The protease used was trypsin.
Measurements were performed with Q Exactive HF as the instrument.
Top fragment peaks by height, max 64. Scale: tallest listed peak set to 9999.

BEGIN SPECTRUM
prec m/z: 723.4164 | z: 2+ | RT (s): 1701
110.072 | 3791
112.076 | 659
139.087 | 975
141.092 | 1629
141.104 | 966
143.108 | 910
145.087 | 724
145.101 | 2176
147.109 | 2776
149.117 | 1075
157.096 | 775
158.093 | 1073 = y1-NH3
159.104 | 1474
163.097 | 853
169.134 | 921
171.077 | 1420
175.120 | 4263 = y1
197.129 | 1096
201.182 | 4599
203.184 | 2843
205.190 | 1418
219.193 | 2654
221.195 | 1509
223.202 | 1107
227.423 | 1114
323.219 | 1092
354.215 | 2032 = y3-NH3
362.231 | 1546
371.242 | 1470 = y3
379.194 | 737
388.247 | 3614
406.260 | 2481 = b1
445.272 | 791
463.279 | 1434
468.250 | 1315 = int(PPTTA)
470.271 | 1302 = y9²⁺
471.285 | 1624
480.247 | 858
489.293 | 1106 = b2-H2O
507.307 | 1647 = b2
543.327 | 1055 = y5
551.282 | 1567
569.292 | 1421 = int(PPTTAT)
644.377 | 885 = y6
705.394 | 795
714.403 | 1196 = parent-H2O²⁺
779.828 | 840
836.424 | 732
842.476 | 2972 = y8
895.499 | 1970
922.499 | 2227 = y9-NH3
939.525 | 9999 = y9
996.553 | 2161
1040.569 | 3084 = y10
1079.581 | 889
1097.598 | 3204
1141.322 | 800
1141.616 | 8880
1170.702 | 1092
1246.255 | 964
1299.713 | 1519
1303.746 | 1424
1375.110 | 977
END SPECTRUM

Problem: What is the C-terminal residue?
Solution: Arginine (R).

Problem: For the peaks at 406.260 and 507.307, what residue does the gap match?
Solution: Gap of 101.047 observed, consistent with residue mass 101.048 for threonine (T).

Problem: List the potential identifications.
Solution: (+304.21)-TTPPTTATPVR (confidence 99%)